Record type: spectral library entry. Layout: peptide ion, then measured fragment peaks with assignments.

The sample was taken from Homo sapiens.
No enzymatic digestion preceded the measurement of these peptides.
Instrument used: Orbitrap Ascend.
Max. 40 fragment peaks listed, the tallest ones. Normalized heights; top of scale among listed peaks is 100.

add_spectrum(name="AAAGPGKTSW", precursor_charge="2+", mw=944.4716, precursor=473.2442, mz_array=np.array([945.556, 675.347, 129.102, 718.389, 732.368, 605.305, 188.071, 803.404, 817.460, 186.124, 115.087, 427.267, 928.526, 292.129, 654.432, 133.086, 283.177, 183.150, 228.171, 514.301, 195.123, 159.092, 111.044, 578.293, 205.097, 199.097, 155.071, 143.082, 314.182, 239.149, 477.248, 341.255, 323.244, 548.283, 340.197, 700.378, 455.172, 197.165, 528.279, 210.160]), intensity_array=np.array([100.00, 95.31, 75.00, 73.00, 44.51, 36.62, 29.54, 27.61, 24.45, 17.31, 16.14, 15.83, 15.08, 14.88, 13.28, 13.13, 12.81, 11.40, 10.64, 10.33, 9.33, 9.27, 9.17, 8.70, 8.66, 8.35, 8.04, 7.76, 7.60, 6.91, 6.52, 6.37, 6.32, 6.17, 5.70, 5.58, 5.47, 5.30, 5.08, 4.92]), label=["", "y6", "", "", "y7", "", "", "y8", "", "a3", "a2", "", "", "y2", "", "", "int(PGK)", "", "", "", "", "immonium W", "", "y5", "y1", "", "", "b2", "", "", "", "", "", "", "int(GPGK)", "", "", "", "", ""])
Chance of being right: 99%

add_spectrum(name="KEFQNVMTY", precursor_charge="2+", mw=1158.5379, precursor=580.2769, mz_array=np.array([1160.605, 1005.532, 882.499, 156.077, 182.081, 977.542, 746.386, 283.129, 136.076, 120.081, 906.467, 188.071, 110.071, 877.424, 251.122, 203.119, 129.102, 165.055, 205.098, 221.092, 441.752, 878.444, 203.082, 255.147, 735.423, 1013.543, 133.086, 511.573, 507.272, 499.193, 265.119, 1044.113, 960.498, 279.118, 396.188, 423.922, 825.355, 173.092, 292.130, 647.322]), intensity_array=np.array([100.00, 54.00, 45.78, 38.94, 29.22, 25.78, 25.07, 21.56, 19.38, 18.80, 18.57, 17.16, 17.13, 16.14, 16.06, 15.12, 15.06, 14.10, 11.15, 10.96, 10.25, 10.23, 10.02, 9.17, 8.79, 8.62, 8.25, 8.17, 7.97, 7.90, 7.73, 7.26, 6.71, 6.16, 6.06, 5.75, 5.64, 5.58, 5.56, 5.45]), label=["", "", "", "", "y1", "", "b6", "y2", "immonium Y", "immonium F", "", "", "", "b7", "", "", "", "", "", "", "", "", "", "", "", "", "", "", "", "", "y2-H2O", "", "", "", "", "", "", "", "", "b5"])
Chance of being right: 99%

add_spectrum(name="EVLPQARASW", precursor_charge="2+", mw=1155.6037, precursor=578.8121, mz_array=np.array([815.417, 133.086, 561.313, 201.124, 188.071, 779.404, 928.503, 177.112, 229.118, 464.754, 187.144, 205.097, 590.306, 718.363, 131.070, 235.118, 293.123, 175.096, 211.108, 183.113, 271.144, 870.428, 713.128, 207.123, 173.129, 129.102, 569.806, 159.077, 221.139, 269.114, 852.414, 789.427, 191.092, 239.154, 888.490, 182.081, 251.148, 159.092, 187.072, 933.464]), intensity_array=np.array([100.00, 23.14, 20.20, 15.05, 11.92, 10.82, 9.14, 7.91, 7.53, 7.11, 5.56, 5.55, 5.40, 5.36, 5.29, 4.95, 4.90, 4.46, 4.46, 4.08, 3.85, 3.68, 3.62, 3.56, 3.49, 3.46, 3.25, 3.12, 3.11, 2.93, 2.81, 2.69, 2.66, 2.63, 2.61, 2.58, 2.48, 2.37, 2.15, 2.15]), label=["y7", "", "", "a2", "", "", "y8", "", "b2", "y8 2+", "", "y1", "y5", "y6", "", "", "", "", "b2-H2O", "", "", "", "", "", "", "", "precursor-H2O 2+", "int(AS)", "", "", "", "", "", "", "", "", "", "immonium W", "", ""])
Chance of being right: 99%

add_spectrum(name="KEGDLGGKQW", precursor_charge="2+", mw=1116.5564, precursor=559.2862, mz_array=np.array([1117.566, 785.417, 772.373, 188.071, 913.486, 129.102, 1100.539, 989.473, 205.097, 860.425, 159.092, 895.464, 315.146, 901.417, 217.082, 316.129, 189.087, 448.236, 912.423, 688.377, 430.193, 657.320, 240.134, 1098.673, 575.293, 251.122, 802.442, 203.118, 466.247, 656.338, 674.344, 550.284, 120.081, 839.342, 333.156, 221.092, 827.474, 543.277, 136.076, 186.124]), intensity_array=np.array([100.00, 16.82, 16.41, 14.38, 12.26, 10.76, 10.49, 8.63, 7.20, 5.32, 4.43, 4.43, 4.35, 4.35, 4.32, 3.70, 3.67, 3.54, 3.53, 3.50, 3.45, 3.39, 3.39, 3.23, 2.76, 2.72, 2.64, 2.58, 2.44, 2.26, 2.21, 2.18, 2.14, 2.01, 1.92, 1.89, 1.86, 1.83, 1.81, 1.67]), label=["precursor", "b8", "", "", "", "", "", "y9", "y1", "y8", "immonium W", "b9-H2O", "y2-H2O", "", "", "y2-NH3", "", "b9-H2O 2+", "", "y6", "b4", "b7", "b2-H2O", "", "y5", "", "", "", "", "", "", "precursor-H2O 2+", "", "", "y2", "", "", "b5", "", ""])
Chance of being right: 99%

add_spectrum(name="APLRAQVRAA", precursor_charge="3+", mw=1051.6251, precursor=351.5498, mz_array=np.array([981.596, 884.543, 910.559, 771.459, 813.505, 964.569, 867.517, 615.358, 754.435, 821.510, 804.482, 211.097, 183.149, 843.481, 724.457, 253.166, 894.530, 152.107, 544.322, 136.076, 416.262, 141.102, 707.431, 469.289, 110.071, 367.246, 864.552, 699.418, 491.803, 905.521, 165.055, 371.738]), intensity_array=np.array([100.00, 89.79, 13.05, 11.35, 8.36, 7.92, 7.58, 7.24, 6.20, 4.09, 3.92, 3.33, 2.89, 2.44, 2.22, 2.16, 2.10, 2.07, 2.04, 1.81, 1.80, 1.80, 1.55, 1.27, 1.23, 1.23, 1.15, 1.14, 1.13, 1.05, 1.01, 1.01]), label=["y9", "y8", "", "y7", "", "y9-NH3", "y8-NH3", "y6", "y7-NH3", "", "", "", "", "", "", "", "", "", "y5", "", "y4", "a2", "", "int(LRAQ)", "", "int(PLR)", "", "", "", "", "", ""])
Chance of being right: 99%